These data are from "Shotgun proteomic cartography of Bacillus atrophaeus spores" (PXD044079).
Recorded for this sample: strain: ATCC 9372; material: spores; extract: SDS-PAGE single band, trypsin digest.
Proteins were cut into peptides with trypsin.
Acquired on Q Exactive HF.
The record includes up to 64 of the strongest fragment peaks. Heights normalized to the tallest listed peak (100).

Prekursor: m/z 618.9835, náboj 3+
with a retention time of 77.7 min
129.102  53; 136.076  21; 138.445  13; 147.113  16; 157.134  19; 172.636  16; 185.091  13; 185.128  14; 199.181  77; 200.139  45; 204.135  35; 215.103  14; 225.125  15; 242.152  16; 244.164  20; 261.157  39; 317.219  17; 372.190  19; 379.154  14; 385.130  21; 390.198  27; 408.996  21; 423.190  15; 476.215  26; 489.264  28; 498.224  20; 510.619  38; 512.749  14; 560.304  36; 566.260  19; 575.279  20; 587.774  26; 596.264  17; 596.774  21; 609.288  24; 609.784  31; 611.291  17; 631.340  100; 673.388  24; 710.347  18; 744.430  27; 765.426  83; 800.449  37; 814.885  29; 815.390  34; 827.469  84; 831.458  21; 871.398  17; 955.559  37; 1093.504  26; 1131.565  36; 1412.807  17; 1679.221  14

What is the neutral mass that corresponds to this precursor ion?
1853.929 Da, obtained as 3 × (m/z − 1.00728).

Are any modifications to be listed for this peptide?
Modified: yes (carbamidomethylation on C4 and deamidation on N8).

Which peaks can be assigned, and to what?
147.113 y_1, 204.135 y_2, 261.157 y_3, 390.198 y_4, 489.264 y_5, 560.304 y_6, 631.340 y_7, 744.430 y_8, 831.458 y_9, 1131.565 y_13, 814.885 y_17^2+, 611.291 b_5, 512.749 b_10^2+, 129.102 y_1-H2O, 372.190 y_4-H2O, 1093.504 b_11-H2O, 199.181 a_2, 242.152 internal AAV, 385.130 internal SC(+57.02)H, 815.390 y_17^2+ isotope

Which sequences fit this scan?
- LISC(+57.02)HLGN(+0.98)GASIAAVEGGK: 0.95

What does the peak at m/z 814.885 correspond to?
The signal at m/z 814.885 corresponds to y_17^2+, namely the last 17 residues (SCHLGNGASIAAVEGGK), charge 2+.